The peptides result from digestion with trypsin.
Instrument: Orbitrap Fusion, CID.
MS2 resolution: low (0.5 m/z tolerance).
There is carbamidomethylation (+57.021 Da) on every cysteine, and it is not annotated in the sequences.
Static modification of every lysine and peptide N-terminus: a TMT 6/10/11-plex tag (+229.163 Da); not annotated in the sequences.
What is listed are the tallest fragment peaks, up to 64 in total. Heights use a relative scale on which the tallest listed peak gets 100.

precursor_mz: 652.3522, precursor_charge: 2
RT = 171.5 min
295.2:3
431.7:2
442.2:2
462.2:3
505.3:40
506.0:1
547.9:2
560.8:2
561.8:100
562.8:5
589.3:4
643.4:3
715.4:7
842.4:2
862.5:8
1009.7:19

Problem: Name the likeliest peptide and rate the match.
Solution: TMPGVFFIY
Probability correct: 99%
Alternative assignments: none found

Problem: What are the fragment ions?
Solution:
1009.7  b7
862.5  b6
715.4  b5
589.3  y4
462.2  b2
295.2  y2
643.4  precursor-18(2+)
442.2  y3
842.4  y7

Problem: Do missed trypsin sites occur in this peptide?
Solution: No missed sites.

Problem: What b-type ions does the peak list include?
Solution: b2, b5, b6 and b7.

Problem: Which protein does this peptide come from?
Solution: Endoplasmic reticulum-Golgi intermediate compartment protein 3 (PAPYR_286, A0ABQ8UZP4), residues 341 to 349.